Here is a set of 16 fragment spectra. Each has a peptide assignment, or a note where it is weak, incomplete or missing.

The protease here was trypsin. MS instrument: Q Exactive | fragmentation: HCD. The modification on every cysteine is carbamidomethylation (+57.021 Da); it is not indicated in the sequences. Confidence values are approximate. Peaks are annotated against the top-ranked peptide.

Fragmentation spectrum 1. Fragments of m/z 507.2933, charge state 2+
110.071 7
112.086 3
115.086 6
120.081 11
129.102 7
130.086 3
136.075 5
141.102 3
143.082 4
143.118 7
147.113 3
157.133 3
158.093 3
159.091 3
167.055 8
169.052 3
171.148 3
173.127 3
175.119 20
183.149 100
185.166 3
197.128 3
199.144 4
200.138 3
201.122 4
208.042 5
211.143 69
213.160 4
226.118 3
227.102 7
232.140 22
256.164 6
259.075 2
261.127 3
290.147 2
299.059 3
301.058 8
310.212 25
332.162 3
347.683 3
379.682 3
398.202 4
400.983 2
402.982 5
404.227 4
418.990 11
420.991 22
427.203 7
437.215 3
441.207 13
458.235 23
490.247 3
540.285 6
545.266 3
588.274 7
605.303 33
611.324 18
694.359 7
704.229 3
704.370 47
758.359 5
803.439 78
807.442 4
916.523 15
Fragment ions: immonium R-NH3 = 112.086, immonium F = 120.081, y1-NH3 = 158.093, internal-VV-CO = 171.148, y1 = 175.119, a2 = 183.149, internal-IV-CO = 185.166, internal-VV = 199.144, b2 = 211.143, internal-IV = 213.160, internal-PE = 227.102, y2 = 232.140, b3 = 310.212, y4-NH3 = 441.207, y4 = 458.235, y5-NH3 = 588.274, y5 = 605.303, y6 = 704.370, y7 = 803.439, y8 = 916.523
Best hit: PIVVFPEGR
Est. probability: 0.99
Could also be: nothing close

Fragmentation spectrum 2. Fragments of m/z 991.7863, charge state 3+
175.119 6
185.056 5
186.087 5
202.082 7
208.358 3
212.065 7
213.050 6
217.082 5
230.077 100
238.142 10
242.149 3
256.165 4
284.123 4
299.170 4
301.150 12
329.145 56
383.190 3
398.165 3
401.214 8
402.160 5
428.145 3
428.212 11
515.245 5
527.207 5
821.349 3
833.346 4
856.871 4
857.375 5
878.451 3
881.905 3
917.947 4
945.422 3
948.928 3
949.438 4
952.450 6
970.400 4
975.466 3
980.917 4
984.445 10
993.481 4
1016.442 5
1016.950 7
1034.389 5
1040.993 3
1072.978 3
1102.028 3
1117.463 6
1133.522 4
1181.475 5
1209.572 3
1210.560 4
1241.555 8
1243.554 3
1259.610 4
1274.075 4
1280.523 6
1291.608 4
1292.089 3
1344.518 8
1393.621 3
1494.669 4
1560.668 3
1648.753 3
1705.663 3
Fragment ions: y1 = 175.119, internal-GQ = 186.087, a2 = 202.082, b2-H2O = 212.065, b2-NH3 = 213.050, internal-SE = 217.082, b2 = 230.077, internal-QI = 242.149, internal-IAA = 256.165, internal-GQI = 299.170, a3 = 301.150, b3 = 329.145, y3 = 401.214, internal-SEGQ = 402.160, b4 = 428.212, b5 = 515.245, y15^2+ = 945.422, y16-CH4SO^2+ = 948.928, y16-CH4SO^2+ isotope = 949.438, y16^2+ = 980.917, y17-CH4SO^2+ = 984.445, y17^2+ = 1016.442, y17^2+ isotope = 1016.950, y8 = 1034.389, y18-CH4SO^2+ = 1040.993, y18^2+ = 1072.978, y9 = 1181.475, y10 = 1344.518
Best hit: DNVVSEGQIAALAM[+15.9949]TIYFHDM[+31.9898]SMPER
Est. probability: 0.50
Could also be: DNVVSEGQIAALAM[+15.9949]TIYFHDMSM[+31.9898]PER [0.35]
These differ only in where the modification sits.

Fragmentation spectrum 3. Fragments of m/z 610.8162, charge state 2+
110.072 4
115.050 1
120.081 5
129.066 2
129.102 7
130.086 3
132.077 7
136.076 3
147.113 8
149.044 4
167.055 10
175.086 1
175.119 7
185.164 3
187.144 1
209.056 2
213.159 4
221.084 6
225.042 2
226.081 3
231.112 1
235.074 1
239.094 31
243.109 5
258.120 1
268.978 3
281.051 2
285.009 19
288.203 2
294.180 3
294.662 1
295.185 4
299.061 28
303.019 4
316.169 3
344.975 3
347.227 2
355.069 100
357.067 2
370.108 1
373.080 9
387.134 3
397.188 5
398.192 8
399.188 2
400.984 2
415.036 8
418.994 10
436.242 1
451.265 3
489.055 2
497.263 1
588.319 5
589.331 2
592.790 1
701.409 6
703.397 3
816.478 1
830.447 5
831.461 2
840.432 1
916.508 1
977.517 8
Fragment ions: immonium H = 110.072, immonium F = 120.081, immonium Y = 136.076, y1 = 175.119, b2-NH3 = 226.081, b2 = 243.109, y2 = 288.203, y4^2+ = 294.662, y3 = 451.265, y4 = 588.319, y5 = 701.409, y6 = 830.447, y7 = 977.517
Best hit: NQFELHYLR selected as M+1
Est. probability: 0.90
Could also be: nothing close

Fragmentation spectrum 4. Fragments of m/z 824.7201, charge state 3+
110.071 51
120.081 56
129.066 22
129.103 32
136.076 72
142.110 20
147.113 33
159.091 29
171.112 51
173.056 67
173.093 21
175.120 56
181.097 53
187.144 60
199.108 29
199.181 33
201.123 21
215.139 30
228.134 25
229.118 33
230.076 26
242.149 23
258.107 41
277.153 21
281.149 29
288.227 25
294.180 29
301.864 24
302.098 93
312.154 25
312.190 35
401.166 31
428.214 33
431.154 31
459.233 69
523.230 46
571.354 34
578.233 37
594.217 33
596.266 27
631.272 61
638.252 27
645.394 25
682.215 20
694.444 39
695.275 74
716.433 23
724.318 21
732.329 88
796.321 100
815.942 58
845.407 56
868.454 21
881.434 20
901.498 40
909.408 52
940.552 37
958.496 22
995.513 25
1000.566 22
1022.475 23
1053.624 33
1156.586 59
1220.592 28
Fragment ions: immonium F = 120.081, immonium Y = 136.076, b2 = 173.056, y1 = 175.120, internal-PTL-H2O = 294.180, b3 = 302.098, internal-PTL = 312.190, b4 = 401.166, y4-CH4SO = 459.233, y4 = 523.230, y5 = 638.252, y6 = 695.275, y7-CH4SO = 732.329, y7 = 796.321, y8-CH4SO = 845.407, y8 = 909.408, y9-CH4SO = 958.496, y11 = 1220.592
Best hit: GDEVQN[+0.9840]GFYLQPTLITGDNSM[+15.9949]R
Est. probability: 0.70
Could also be: GDEVQNGFYLQPTLITGDNSM[+15.9949]R selected as M+1 [0.10]
A deamidated peptide is hard to tell from a heavier isotope of the unmodified one.

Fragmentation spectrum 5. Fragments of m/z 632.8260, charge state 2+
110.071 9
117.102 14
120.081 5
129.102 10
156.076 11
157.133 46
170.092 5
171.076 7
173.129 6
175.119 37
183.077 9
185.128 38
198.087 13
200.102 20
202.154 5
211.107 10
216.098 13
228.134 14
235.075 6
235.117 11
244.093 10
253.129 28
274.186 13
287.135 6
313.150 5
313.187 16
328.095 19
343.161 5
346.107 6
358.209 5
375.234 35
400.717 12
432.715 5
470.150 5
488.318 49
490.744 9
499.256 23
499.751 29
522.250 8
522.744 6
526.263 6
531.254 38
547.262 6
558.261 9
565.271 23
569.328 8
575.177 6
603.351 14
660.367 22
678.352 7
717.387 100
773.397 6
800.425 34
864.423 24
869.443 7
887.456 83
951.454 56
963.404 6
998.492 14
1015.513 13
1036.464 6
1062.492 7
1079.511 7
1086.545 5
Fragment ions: a2 = 157.133, y1 = 175.119, b2 = 185.128, internal-QS-H2O = 198.087, internal-AQ = 200.102, internal-QS = 216.098, internal-SM[+15.9949] = 235.075, y2 = 274.186, internal-AQS = 287.135, b3 = 313.187, internal-GGDI = 343.161, y3-NH3 = 358.209, y3 = 375.234, y8-CH4SO^2+ = 400.717, y8^2+ = 432.715, y4 = 488.318, y10-H2O^2+ = 531.254, y5 = 603.351, y6 = 660.367, y7 = 717.387, y8-CH4SO = 800.425, y8 = 864.423, y9-CH4SO = 887.456, y9 = 951.454, y10-CH4SO = 1015.513, y10-NH3 = 1062.492, y10 = 1079.511, y11-CH4SO = 1086.545
Best hit: LAQSM[+15.9949]GGDITVR selected as M+1
Est. probability: 0.99
Could also be: nothing close

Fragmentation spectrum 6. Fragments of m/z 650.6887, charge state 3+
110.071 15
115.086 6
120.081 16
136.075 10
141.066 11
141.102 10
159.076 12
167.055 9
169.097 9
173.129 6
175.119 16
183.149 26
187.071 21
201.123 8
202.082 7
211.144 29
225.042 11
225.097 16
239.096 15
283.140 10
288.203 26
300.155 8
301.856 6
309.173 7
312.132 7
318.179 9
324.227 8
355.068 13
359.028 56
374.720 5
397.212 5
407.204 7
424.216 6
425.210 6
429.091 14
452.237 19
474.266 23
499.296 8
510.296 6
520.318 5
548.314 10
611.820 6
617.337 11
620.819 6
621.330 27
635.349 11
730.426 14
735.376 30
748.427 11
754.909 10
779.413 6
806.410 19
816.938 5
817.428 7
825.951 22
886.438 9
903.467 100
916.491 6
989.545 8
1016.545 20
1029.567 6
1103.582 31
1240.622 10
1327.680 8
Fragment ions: immonium H = 110.071, immonium F = 120.081, a2 = 159.076, y1 = 175.119, b2 = 187.071, y2 = 288.203, b3 = 300.155, internal-LPL = 324.227, b4 = 397.212, b5 = 510.296, y11-H2O^2+ = 611.820, y11^2+ = 620.819, b12-NH3^2+ = 621.330, y15-H2O^2+ = 816.938, y15-NH3^2+ = 817.428, y15^2+ = 825.951, y9 = 989.545, y10 = 1103.582, y11 = 1240.622, y12 = 1327.680
Best hit: ADLPLLSHNLP[+15.9949]ADFAALR
Est. probability: 0.45
Could also be: nothing close

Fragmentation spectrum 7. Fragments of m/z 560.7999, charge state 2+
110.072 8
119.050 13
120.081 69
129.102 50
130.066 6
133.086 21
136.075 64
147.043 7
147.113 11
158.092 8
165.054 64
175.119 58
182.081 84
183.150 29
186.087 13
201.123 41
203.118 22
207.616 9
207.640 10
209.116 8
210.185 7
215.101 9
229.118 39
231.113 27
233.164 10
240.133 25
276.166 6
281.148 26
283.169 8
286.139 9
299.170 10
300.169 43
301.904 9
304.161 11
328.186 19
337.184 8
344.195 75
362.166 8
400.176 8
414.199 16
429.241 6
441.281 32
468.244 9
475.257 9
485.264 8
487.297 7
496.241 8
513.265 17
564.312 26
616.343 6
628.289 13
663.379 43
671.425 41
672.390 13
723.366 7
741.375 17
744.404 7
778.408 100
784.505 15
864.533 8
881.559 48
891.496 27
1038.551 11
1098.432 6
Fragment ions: immonium Y = 136.075, y1 = 182.081, a2 = 201.123, b2 = 229.118, y2 = 281.148, b3 = 286.139, internal-LGQ = 299.170, internal-VDL = 328.186, b4 = 414.199, b5-NH3 = 496.241, b5 = 513.265, b6 = 628.289, b7-H2O = 723.366, b7 = 741.375
Best hit: DLGQVDLVVY
Est. probability: 0.99
Could also be: nothing close

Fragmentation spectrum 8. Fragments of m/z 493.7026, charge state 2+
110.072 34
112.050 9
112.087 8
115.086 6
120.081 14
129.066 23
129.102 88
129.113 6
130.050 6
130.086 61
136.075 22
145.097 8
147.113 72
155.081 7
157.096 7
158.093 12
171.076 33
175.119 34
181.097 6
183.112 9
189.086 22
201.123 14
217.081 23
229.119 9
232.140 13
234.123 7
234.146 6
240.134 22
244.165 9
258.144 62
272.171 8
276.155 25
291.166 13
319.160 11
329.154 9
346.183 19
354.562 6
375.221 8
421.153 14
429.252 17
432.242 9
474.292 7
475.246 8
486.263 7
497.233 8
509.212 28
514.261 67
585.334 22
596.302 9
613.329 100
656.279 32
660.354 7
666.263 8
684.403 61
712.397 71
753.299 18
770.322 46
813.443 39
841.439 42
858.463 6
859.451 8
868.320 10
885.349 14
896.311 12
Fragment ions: immonium R-NH3 = 112.087, immonium F = 120.081, immonium R = 129.113, y1-NH3 = 158.093, y1 = 175.119, a2 = 189.086, b2 = 217.081, y2 = 232.140, y3-NH3 = 329.154, y3 = 346.183, y4 = 509.212, y5 = 656.279, y6-NH3 = 753.299, y6 = 770.322, y7-NH3 = 868.320, y7 = 885.349
Best hit: TDNFM[+31.9898]NGR
Est. probability: 0.90
Could also be: nothing close

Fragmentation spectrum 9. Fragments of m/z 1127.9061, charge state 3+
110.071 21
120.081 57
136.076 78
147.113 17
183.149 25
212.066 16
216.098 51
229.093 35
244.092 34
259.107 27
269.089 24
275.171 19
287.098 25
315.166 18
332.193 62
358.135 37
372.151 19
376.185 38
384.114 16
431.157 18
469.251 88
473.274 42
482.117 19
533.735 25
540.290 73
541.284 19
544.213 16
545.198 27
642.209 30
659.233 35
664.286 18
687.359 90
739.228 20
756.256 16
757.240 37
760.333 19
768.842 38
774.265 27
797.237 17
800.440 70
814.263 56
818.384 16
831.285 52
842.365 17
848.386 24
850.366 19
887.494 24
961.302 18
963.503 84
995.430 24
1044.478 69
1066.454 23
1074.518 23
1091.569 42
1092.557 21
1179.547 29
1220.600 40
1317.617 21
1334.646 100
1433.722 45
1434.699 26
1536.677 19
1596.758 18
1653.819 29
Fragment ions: immonium H = 110.071, y1 = 147.113, b2 = 216.098, y2 = 275.171, b3 = 315.166, y4 = 473.274, y7 = 818.384, y9 = 1044.478, b14-H2O = 1433.722, b14-NH3 = 1434.699
Best hit: SQVM[+15.9949]ADALVAQLAHSENLSGLALPETEDPTQK selected as M+2
Est. probability: 0.55
Could also be: nothing close

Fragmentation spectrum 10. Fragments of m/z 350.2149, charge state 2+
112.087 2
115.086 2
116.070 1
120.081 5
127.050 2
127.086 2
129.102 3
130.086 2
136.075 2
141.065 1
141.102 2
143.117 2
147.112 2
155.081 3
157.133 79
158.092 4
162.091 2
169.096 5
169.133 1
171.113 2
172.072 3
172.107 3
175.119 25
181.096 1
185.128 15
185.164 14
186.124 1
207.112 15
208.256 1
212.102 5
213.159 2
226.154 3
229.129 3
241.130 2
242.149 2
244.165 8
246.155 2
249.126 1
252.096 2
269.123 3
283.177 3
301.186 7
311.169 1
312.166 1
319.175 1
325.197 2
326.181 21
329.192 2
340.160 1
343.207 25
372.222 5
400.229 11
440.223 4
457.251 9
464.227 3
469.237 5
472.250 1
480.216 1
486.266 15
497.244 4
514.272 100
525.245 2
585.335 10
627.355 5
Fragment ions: y1-H2O = 129.102, y1-NH3 = 130.086, y1 = 147.112, a2 = 185.164, b2 = 213.159, y2-H2O = 226.154, y2 = 244.165, y3-H2O = 283.177, y3 = 301.186, y4 = 372.222, y5-NH3 = 469.237, y5 = 486.266, y6 = 585.335
Best hit: LVNAGPK selected as M+1
Est. probability: 0.90
Could also be: nothing close

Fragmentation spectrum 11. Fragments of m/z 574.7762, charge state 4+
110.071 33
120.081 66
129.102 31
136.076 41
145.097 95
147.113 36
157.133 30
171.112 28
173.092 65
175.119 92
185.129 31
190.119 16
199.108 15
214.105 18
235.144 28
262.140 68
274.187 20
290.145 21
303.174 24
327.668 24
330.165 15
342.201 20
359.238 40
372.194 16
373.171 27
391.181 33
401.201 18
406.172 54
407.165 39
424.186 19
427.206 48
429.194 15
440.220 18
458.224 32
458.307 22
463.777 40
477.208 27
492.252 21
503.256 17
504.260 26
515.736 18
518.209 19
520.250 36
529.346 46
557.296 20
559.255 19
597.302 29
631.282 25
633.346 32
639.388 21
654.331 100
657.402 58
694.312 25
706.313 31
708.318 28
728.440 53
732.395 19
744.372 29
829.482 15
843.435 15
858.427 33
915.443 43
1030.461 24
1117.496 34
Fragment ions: immonium H = 110.071, immonium F = 120.081, a2 = 145.097, internal-GI = 171.112, b2 = 173.092, y1 = 175.119, y3^2+ = 214.105, y4-NH3^2+ = 262.140, y2 = 290.145, y6^2+ = 327.668, y11^3+ = 373.171, y7^2+ = 401.201, internal-PGDH = 407.165, y3 = 427.206, y9^2+ = 458.224, y10^2+ = 515.736, internal-PGDHI = 520.250, y11^2+ = 559.255, y5 = 597.302, y6 = 654.331, y8 = 858.427, y9 = 915.443, y10 = 1030.461, y11 = 1117.496
Best hit: TAQPGDHILVM[+15.9949]SN[+0.9840]GGFGGIHDR
Est. probability: 0.90
Could also be: nothing close

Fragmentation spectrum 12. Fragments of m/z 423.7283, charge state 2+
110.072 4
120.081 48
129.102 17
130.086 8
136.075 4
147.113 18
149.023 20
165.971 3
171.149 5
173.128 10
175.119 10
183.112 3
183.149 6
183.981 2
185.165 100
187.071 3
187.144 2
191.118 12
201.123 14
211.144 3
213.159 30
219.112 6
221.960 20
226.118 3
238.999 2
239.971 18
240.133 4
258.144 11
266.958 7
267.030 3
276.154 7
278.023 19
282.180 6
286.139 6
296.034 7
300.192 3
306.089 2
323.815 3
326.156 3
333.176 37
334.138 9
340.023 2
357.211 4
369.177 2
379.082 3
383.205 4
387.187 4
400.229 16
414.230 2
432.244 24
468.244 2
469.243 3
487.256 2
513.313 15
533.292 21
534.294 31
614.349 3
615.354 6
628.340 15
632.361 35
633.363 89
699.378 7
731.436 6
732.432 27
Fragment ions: immonium F = 120.081, y1 = 175.119, a2 = 191.118, b2 = 219.112, b3 = 334.138, y3-NH3 = 383.205, y3 = 400.229, y4 = 513.313, y5 = 628.340, y6 = 699.378
Best hit: FADIPQR
Est. probability: 0.80
Could also be: nothing close

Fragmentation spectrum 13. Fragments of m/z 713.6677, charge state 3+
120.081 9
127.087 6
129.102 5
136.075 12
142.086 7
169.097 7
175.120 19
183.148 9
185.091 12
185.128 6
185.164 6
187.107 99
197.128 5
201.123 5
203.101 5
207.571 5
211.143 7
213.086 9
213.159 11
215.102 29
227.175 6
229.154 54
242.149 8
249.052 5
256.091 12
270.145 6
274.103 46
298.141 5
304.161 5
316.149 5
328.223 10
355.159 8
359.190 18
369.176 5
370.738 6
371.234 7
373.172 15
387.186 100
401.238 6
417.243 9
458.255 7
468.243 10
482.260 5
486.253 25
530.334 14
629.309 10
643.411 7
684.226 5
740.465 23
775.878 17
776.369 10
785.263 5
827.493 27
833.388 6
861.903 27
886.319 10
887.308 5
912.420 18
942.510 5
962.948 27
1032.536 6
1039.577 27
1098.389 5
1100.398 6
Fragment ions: y1 = 175.120, internal-PI-CO = 183.148, internal-SP = 185.091, a2 = 187.107, internal-VT = 201.123, internal-TT = 203.101, internal-PI = 211.143, internal-PD = 213.086, b2 = 215.102, internal-II = 227.175, internal-TGD-H2O = 256.091, internal-TGD = 274.103, b3-H2O = 298.141, y2 = 304.161, b3 = 316.149, internal-VTTG = 359.190, y6^2+ = 370.738, internal-GDTL = 387.186, y3 = 417.243, y4 = 530.334, y5 = 643.411, y6 = 740.465, y13^2+ = 775.878, y7 = 827.493, y14^2+ = 833.388, y15^2+ = 861.903, y16^2+ = 912.420, y8 = 942.510, y17^2+ = 962.948, y9 = 1039.577, b10 = 1100.398
Best hit: DVTTGDTLCDPDSPIILER plus a sodium ion in place of a proton (+21.982 Da), site not determined
Est. probability: 0.90
Could also be: nothing close

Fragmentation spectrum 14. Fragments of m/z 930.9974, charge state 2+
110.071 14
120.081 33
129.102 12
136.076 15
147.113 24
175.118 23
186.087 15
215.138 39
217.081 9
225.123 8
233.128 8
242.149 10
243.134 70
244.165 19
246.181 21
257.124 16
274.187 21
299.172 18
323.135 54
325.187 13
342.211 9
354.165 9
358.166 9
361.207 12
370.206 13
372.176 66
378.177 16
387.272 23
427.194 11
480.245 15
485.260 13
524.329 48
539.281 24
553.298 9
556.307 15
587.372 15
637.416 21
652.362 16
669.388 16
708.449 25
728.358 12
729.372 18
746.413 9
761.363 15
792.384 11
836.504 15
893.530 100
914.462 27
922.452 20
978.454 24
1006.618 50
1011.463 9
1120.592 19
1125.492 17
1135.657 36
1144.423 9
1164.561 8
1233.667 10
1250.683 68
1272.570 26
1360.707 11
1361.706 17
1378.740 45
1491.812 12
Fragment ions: immonium F = 120.081, y1-H2O = 129.102, y1 = 147.113, b3 = 186.087, b4 = 257.124, a5 = 342.211, b5 = 370.206, y4 = 480.245, y10 = 1120.592, y11 = 1233.667
Best hit: GGAALEQLGQIQTIAFDK selected as M+1
Est. probability: 0.70
Could also be: nothing close

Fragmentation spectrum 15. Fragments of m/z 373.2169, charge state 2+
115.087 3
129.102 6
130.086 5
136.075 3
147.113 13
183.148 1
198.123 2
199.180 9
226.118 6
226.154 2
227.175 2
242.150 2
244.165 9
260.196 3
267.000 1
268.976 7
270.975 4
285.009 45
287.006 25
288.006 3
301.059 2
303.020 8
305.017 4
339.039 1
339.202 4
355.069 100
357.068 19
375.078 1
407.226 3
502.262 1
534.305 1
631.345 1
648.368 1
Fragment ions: y1-H2O = 129.102, y1-NH3 = 130.086, y1 = 147.113, a3 = 198.123, b3 = 226.118, y2 = 260.196, b4 = 339.202, y6-NH3 = 631.345, y6 = 648.368
Best hit: PAGIM[+15.9949]LK
Est. probability: 0.90
Could also be: nothing close

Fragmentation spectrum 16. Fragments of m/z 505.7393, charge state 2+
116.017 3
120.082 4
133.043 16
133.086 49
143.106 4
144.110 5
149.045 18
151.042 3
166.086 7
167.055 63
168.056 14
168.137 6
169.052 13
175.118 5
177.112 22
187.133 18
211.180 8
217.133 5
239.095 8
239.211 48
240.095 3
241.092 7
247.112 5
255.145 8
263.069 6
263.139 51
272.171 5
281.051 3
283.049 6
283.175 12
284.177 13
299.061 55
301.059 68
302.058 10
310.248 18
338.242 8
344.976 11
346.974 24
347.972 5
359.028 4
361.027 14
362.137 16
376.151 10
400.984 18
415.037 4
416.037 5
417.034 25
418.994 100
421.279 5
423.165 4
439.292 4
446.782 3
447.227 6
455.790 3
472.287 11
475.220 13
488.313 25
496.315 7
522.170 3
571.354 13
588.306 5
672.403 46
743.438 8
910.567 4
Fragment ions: immonium F = 120.082, immonium C(cam) = 133.043, y1 = 166.086, b2 = 247.112, y2 = 263.139, b3 = 362.137, y3 = 423.165, a4 = 447.227, b4 = 475.220, b5 = 588.306
Best hit: VM[+15.9949]DLICPF
Est. probability: 0.85
Could also be: nothing close